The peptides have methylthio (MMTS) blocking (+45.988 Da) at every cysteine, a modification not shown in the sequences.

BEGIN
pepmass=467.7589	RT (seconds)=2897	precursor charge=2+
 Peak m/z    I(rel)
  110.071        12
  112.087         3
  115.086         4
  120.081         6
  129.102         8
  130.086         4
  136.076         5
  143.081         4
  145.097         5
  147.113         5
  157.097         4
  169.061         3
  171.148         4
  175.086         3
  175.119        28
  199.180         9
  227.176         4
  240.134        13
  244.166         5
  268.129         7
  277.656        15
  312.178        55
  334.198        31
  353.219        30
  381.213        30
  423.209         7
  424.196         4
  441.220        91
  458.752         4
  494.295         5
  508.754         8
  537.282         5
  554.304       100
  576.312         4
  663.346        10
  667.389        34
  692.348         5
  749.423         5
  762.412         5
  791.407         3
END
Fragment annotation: [(175.119, "y1 +R"), (312.178, "y2 +H"), (441.220, "y3 +E"), (554.304, "y4 +L"), (277.656, "y4^2"), (667.389, "y5 +L"), (334.198, "y5^2"), (169.061, "b2 +(-17.03)-QG"), (268.129, "b3 +V"), (381.213, "b4 +L"), (494.295, "b5 +L"), (423.209, "y3-H2O"), (424.196, "y3-NH3"), (537.282, "y4-NH3"), (749.423, "y6-NH3"), (240.134, "a3"), (353.219, "a4"), (458.752, "parent-H2O^2"), (129.102, "internal GV-CO"), (157.097, "internal GV"), (199.180, "internal LL-CO"), (227.176, "internal LL"), (110.071, "H immonium"), (112.087, "R-NH3 immonium")]
Leading candidate: (-17.03)-QGVLLEHR
Match confidence: very strong, 99%
Competing matches: none in contention
Mods: cyclisation to pyroglutamate on the N-terminus
Calculated mass: 933.5032 Da
Precursor error: +0.0 ppm
Bond coverage: 6 of 7
Residues the ladder does not order: Q1-G2

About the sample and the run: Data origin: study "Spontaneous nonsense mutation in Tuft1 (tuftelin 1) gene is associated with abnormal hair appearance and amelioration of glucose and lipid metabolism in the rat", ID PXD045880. Sample source (organism): Rattus norvegicus. The sample: strain: BXH6 recombinant inbred; material: liver; genotype: wild type. Enzymatic digestion was performed using trypsin. These are HCD spectra acquired on Orbitrap Exploris 480.